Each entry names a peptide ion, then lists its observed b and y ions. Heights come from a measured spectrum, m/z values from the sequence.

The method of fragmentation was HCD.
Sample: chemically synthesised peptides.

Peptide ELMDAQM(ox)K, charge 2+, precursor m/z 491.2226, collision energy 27
<peaks>
    147.113  8 [y1+]
    243.134  27 [b2+]
    294.148  17 [y2+]
    370.159  39 [y6++]
    374.174  1 [b3+]
    422.207  10 [y3+]
    426.701  3 [y7++]
    493.244  45 [y4+]
    560.238  2 [b5+]
    608.271  100 [y5+]
    739.311  78 [y6+]
    835.332  1 [b7+]
</peaks>

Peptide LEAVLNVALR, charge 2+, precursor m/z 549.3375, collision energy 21
<peaks>
    175.119  7 [y1+]
    243.134  100 [b2+]
    288.203  8 [y2+]
    314.171  49 [b3+]
    343.221  2 [y6++]
    359.240  18 [y3+]
    392.756  1 [y7++]
    413.239  37 [b4+]
    428.274  13 [y8++]
    458.309  9 [y4+]
    492.795  7 [y9++]
    526.324  14 [b5+]
    572.352  44 [y5+]
    640.366  3 [b6+]
    685.436  79 [y6+]
    739.435  4 [b7+]
    784.504  28 [y7+]
    810.472  3 [b8+]
    855.541  95 [y8+]
    923.556  2 [b9+]
    984.584  6 [y9+]
</peaks>

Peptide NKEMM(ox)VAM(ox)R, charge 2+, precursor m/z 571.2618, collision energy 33
<peaks>
    175.119  93 [y1+]
    243.145  66 [b2+]
    372.188  69 [b3+]
    393.191  37 [y3+]
    492.260  27 [y4+]
    514.240  66 [y8++]
    770.336  48 [y6+]
    899.378  100 [y7+]
</peaks>

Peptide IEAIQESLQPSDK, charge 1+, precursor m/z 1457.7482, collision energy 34
<peaks>
    147.113  5 [y1+]
    243.134  25 [b2+]
    262.140  8 [y2+]
    314.171  60 [b3+]
    349.172  12 [y3+]
    427.255  19 [b4+]
    446.225  100 [y4+]
    555.314  14 [b5+]
    574.283  13 [y5+]
    684.356  16 [b6+]
    687.367  13 [y6+]
    771.388  19 [b7+]
    774.399  23 [y7+]
    884.472  7 [b8+]
    903.442  10 [y8+]
    1012.531  5 [b9+]
    1031.500  7 [y9+]
    1144.584  2 [y10+]
    1215.622  3 [y11+]
    1344.664  1 [y12+]
</peaks>

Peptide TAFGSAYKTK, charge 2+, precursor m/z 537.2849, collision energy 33
<peaks>
    147.113  69 [y1+]
    173.092  62 [b2+]
    248.160  10 [y2+]
    320.160  3 [b3+]
    349.198  6 [y6++]
    376.255  16 [y3+]
    377.708  7 [y7++]
    451.243  50 [y8++]
    486.761  7 [y9++]
    539.319  18 [y4+]
    610.356  12 [y5+]
    697.388  30 [y6+]
    754.409  100 [y7+]
    901.478  97 [y8+]
    972.515  10 [y9+]
</peaks>

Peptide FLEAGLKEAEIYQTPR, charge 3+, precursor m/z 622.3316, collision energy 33
<peaks>
    175.119  26 [y1+]
    261.160  56 [b2+]
    272.172  23 [y2+]
    332.674  6 [y5++]
    373.219  33 [y3+]
    390.202  15 [b3+]
    501.278  59 [y4+]
    518.261  4 [b5+]
    601.327  6 [b11++]
    617.825  29 [y10++]
    631.345  7 [b6+]
    664.341  100 [y5+]
    674.367  4 [y11++]
    702.878  16 [y12++]
    738.396  38 [y13++]
    777.425  40 [y6+]
    802.918  93 [y14++]
    859.460  26 [y15++]
    888.483  10 [b8+]
    906.468  28 [y7+]
    959.520  12 [b9+]
    977.505  40 [y8+]
    1088.562  34 [b10+]
    1106.548  55 [y9+]
    1201.646  6 [b11+]
    1234.643  15 [y10+]
</peaks>

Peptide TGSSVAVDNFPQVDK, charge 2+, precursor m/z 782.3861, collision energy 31
<peaks>
    147.113  13 [y1+]
    159.076  17 [b2+]
    246.108  17 [b3+]
    262.140  22 [y2+]
    333.140  8 [b4+]
    361.208  12 [y3+]
    432.209  10 [b5+]
    489.267  4 [y4+]
    503.246  11 [b6+]
    531.267  3 [y9++]
    586.320  100 [y5+]
    717.341  3 [b8+]
    733.388  19 [y6+]
    847.431  22 [y7+]
    962.458  60 [y8+]
    978.453  5 [b10+]
    1061.526  48 [y9+]
    1132.563  86 [y10+]
    1231.632  13 [y11+]
    1318.664  7 [y12+]
</peaks>

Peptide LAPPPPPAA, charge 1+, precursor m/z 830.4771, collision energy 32
<peaks>
    185.128  1 [b2+]
    258.145  10 [y3+]
    282.181  1 [b3+]
    355.198  40 [y4+]
    379.234  3 [b4+]
    452.250  100 [y5+]
    476.287  2 [b5+]
    549.303  46 [y6+]
    646.356  76 [y7+]
</peaks>

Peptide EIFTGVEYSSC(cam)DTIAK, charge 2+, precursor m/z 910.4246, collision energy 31
<peaks>
    147.113  10 [y1+]
    218.150  17 [y2+]
    243.134  59 [b2+]
    390.202  10 [b3+]
    432.282  10 [y4+]
    547.309  9 [y5+]
    548.271  7 [b5+]
    707.339  21 [y6+]
    794.371  34 [y7+]
    881.403  84 [y8+]
    1044.467  92 [y9+]
    1173.509  100 [y10+]
    1272.578  21 [y11+]
    1329.599  67 [y12+]
    1430.647  35 [y13+]
</peaks>

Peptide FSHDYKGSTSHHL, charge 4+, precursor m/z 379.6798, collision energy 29
<peaks>
    132.102  32 [y1+]
    136.078  71 [y3+++]
    235.108  9 [b2+]
    247.130  17 [y4++]
    269.161  100 [y2+]
    297.653  18 [y5++]
    343.842  40 [y9+++]
    369.680  38 [y7++]
    372.167  21 [b3+]
    406.220  29 [y3+]
    427.871  45 [y11+++]
    433.728  36 [y8++]
    456.881  57 [y12+++]
    487.194  69 [b4+]
    493.252  47 [y4+]
    515.259  11 [y9++]
    572.773  25 [y10++]
    594.299  26 [y5+]
    624.276  16 [b11++]
    681.331  13 [y6+]
    738.353  41 [y7+]
    866.448  4 [y8+]
</peaks>

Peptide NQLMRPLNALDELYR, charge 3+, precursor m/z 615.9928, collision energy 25
<peaks>
    175.119  1 [y1+]
    243.109  29 [b2+]
    338.182  1 [y2+]
    348.172  1 [y5++]
    356.193  8 [b3+]
    404.714  2 [y6++]
    451.266  3 [y3+]
    484.261  3 [b8++]
    519.779  10 [b9++]
    580.309  7 [y4+]
    602.322  4 [y10++]
    643.334  1 [b5+]
    680.373  11 [y11++]
    695.336  29 [y5+]
    745.893  49 [y12++]
    802.435  100 [y13++]
    808.420  9 [y6+]
    866.464  3 [y14++]
    879.457  5 [y7+]
    967.514  1 [b8+]
    993.500  3 [y8+]
    1038.551  4 [b9+]
    1203.637  1 [y10+]
</peaks>

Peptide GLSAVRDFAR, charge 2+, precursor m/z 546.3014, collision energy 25
<peaks>
    171.113  12 [b2+]
    175.119  37 [y1+]
    246.156  3 [y2+]
    258.145  6 [b3+]
    329.182  2 [b4+]
    382.214  2 [y6++]
    393.224  100 [y3+]
    417.733  3 [y7++]
    428.250  3 [b5+]
    461.249  5 [y8++]
    508.251  7 [y4+]
    584.352  7 [b6+]
    699.378  75 [b7+]
    846.447  3 [b8+]
    917.484  24 [b9+]
</peaks>

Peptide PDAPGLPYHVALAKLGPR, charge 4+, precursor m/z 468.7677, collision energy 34
<peaks>
    175.119  23 [y1+]
    213.087  84 [b2+]
    221.642  3 [y4++]
    272.172  14 [y2+]
    284.124  55 [b3+]
    285.690  9 [y5++]
    321.208  3 [y6++]
    329.193  73 [y3+]
    354.557  10 [y10+++]
    377.750  5 [y7++]
    413.269  12 [y8++]
    438.198  36 [b5+]
    441.263  36 [y12+++]
    442.277  90 [y4+]
    462.803  16 [y9++]
    474.732  13 [b9++]
    524.267  12 [b10++]
    530.316  30 [y15+++]
    531.333  84 [y10++]
    551.282  27 [b6+]
    559.785  9 [b11++]
    570.372  29 [y5+]
    612.864  29 [y11++]
    616.327  3 [b12++]
    641.409  42 [y6+]
    661.391  100 [y12++]
    717.933  8 [y13++]
    746.443  26 [y14++]
    754.493  29 [y7+]
    794.970  23 [y15++]
    811.398  5 [b8+]
    825.531  97 [y8+]
    924.599  50 [y9+]
    1061.658  11 [y10+]
    1224.721  3 [y11+]
    1321.774  3 [y12+]
</peaks>